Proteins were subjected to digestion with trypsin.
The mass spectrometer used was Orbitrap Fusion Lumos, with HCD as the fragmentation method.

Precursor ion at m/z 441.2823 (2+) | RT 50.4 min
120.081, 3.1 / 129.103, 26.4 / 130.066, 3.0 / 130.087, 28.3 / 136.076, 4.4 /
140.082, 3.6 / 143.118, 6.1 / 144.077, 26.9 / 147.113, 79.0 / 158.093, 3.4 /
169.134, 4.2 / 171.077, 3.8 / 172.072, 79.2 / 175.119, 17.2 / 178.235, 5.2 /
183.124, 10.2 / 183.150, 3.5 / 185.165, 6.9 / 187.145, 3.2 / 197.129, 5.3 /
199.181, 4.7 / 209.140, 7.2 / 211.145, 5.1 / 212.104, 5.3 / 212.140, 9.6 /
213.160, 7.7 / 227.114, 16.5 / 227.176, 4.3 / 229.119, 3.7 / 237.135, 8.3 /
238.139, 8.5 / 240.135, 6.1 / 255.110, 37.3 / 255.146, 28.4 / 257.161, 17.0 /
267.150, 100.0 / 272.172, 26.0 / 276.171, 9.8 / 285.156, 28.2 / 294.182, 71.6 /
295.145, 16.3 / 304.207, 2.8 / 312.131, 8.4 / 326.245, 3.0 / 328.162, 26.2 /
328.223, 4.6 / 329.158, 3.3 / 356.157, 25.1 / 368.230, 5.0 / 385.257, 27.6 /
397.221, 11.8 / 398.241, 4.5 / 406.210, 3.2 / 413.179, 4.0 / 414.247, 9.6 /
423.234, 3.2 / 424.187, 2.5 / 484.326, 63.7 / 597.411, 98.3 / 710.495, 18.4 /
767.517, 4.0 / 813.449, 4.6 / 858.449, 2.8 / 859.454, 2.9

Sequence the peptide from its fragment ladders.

With m/z 441.2823 and charge 2+, the precursor has a neutral mass of 880.550 Da.

y series, C-terminal residue first, counted from water plus a proton (19.018):
y1 175.119: +156.101 = R
y2 272.172: +97.053 = P
y3 385.257: +113.085 = L/I
y4 484.326: +99.069 = V
y5 597.411: +113.085 = L/I
y6 710.495: +113.084 = L/I
y7 767.517: +57.022 = G
MH+ exceeds the last y ion by 114.04, corresponding to G with the terminal +57.02

We read the b series from the N-terminus, starting from a proton (1.007):
b2 172.072: +171.065 = a gap (could be G + N, in either order)
b3 285.156: +113.084 = L/I
b4 398.241: +113.085 = L/I

Peptide matched to the spectrum: [Carbamidomethyl]-GGILVIPR, computed mass 880.549 Da. The mass differences alone cannot distinguish L from I.

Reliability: 0.90
Explained peaks: {"y5": 597.411, "b2": 172.072, "y4": 484.326, "y2-NH3": 255.146, "b3": 285.156, "y3": 385.257, "a2": 144.077, "y2": 272.172, "y6": 710.495, "y1": 175.119, "a3": 257.161, "internal-LV": 213.160, "internal-LV-CO": 185.165, "internal-IP": 211.145, "y3-NH3": 368.230, "internal-IL-CO": 199.181, "b4": 398.241, "internal-IL": 227.176, "y7": 767.517, "internal-IP-CO": 183.150, "y1-NH3": 158.093, "internal-ILV": 326.245}